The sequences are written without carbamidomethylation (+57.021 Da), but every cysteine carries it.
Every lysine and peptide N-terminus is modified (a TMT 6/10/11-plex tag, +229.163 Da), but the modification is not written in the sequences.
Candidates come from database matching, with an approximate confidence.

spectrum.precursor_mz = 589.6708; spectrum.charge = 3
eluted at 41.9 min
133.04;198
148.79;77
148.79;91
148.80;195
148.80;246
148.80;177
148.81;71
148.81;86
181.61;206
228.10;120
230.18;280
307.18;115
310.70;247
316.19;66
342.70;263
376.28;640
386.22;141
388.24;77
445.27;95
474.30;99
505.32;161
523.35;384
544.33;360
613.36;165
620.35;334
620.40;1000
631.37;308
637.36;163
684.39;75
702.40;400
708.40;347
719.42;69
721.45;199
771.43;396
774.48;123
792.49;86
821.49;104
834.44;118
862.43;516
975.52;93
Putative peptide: ASGVSACLATPFK, probability 99%
Chemical formula: C73[13C]8H133N17[15N]2O22S | Calculated monoisotopic mass: 1765.9802 Da | Matched intensity: 57% | Bonds covered: 11 of 12 | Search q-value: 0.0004 | From protein: 3-oxoacyl-[acyl-carrier-protein] synthase 1 (fabB, P0A953) | Taxon: Escherichia coli | Neutral mass: 1765.991 Da | Order not fixed by the main ion series: A1-S2
Fragment ions:
  133.04 immonium C(cam)
  310.70 y3^2+
  376.28 y1
  388.24 b2
  445.27 b3
  523.35 y2
  544.33 b4
  613.36 b5-18
  620.40 y3
  631.37 b5
  684.39 b6-18
  702.40 b6
  721.45 y4
  774.48 y5-18
  792.49 y5
  834.44 a7
  862.43 b7
  975.52 b8

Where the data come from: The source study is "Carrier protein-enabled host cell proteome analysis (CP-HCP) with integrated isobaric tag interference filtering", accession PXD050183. The sample material stems from Escherichia coli. Recorded for this sample: strain: DH5-alpha; material: cell lysate digest; medium: LB broth. Proteolysis was carried out with trypsin. Recorded with HCD fragmentation (instrument: Orbitrap Fusion).